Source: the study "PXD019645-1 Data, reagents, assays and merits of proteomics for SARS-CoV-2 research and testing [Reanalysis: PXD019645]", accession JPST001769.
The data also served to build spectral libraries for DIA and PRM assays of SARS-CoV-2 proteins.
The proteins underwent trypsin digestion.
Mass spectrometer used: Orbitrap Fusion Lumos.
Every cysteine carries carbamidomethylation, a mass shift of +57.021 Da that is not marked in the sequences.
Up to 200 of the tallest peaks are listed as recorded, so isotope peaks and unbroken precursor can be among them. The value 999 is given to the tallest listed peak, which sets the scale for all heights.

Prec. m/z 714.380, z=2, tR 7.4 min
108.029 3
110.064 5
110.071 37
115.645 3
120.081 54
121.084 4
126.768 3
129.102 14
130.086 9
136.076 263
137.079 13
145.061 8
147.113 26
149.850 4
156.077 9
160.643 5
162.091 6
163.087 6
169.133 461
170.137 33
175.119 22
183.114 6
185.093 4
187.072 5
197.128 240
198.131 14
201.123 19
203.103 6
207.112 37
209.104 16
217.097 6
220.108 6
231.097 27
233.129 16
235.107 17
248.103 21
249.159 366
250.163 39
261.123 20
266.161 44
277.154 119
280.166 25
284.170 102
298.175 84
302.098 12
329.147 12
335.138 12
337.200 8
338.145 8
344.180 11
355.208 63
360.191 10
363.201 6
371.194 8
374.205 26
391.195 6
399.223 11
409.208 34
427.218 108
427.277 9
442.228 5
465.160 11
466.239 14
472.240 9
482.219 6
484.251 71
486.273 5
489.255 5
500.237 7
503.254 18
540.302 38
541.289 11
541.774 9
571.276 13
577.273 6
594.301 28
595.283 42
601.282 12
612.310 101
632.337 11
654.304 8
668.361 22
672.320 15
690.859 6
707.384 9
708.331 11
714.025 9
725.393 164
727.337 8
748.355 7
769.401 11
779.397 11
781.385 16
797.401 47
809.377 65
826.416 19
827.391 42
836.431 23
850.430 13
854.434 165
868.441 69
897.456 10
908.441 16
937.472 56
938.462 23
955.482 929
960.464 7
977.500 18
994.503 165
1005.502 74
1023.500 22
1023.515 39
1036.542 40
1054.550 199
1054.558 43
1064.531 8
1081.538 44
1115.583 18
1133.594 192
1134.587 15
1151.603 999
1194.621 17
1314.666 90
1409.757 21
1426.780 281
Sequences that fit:
* IYPVTEIQEAHK, probability 0.99
PTMs: none | Elemental formula: C65H102N16O20 | Calculated mass: 1426.7456 Da | Share of listed intensity explained: 78% | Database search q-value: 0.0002 | Neutral mass: 1426.745 Da
Fragment annotation:
110.07,H immonium
129.10,y1-H2O+
130.09,y1-NH3+
136.08,Y immonium
137.08,Y immonium 13C
147.11,y1+
169.13,internal PV-CO
170.14,internal PV-CO 13C
183.11,internal VT-H2O
197.13,internal PV
198.13,internal PV 13C
201.12,internal VT
203.10,internal TE-CO
209.10,internal AH
231.10,internal TE
233.13,internal YP-CO
249.16,a2+
250.16,a2+ 13C
261.12,internal YP
266.16,y2-H2O+
277.15,b2+
280.17,internal PVT-H2O
284.17,y2+
298.18,internal PVT
329.15,internal QEA
337.20,y3-H2O+
338.15,internal EAH
344.18,internal TEI
355.21,y3+
360.19,internal YPV
363.20,y6++
371.19,internal EIQ
374.21,b3+
427.22,internal PVTE
442.23,internal IQEA
466.24,y4-H2O+
472.24,internal TEIQ
484.25,y4+
500.24,internal EIQE
540.30,internal PVTEI
594.30,y5-H2O+
595.28,y5-NH3+
612.31,y5+
668.36,internal PVTEIQ
707.38,y6-H2O+
725.39,y6+
836.43,y7-H2O+
854.43,y7+
937.47,y8-H2O+
938.46,y8-NH3+
955.48,y8+
1036.54,y9-H2O+
1054.55,y9+
1133.59,y10-H2O+
1134.59,y10-H2O+ 13C
1151.60,y10+
1314.67,y11+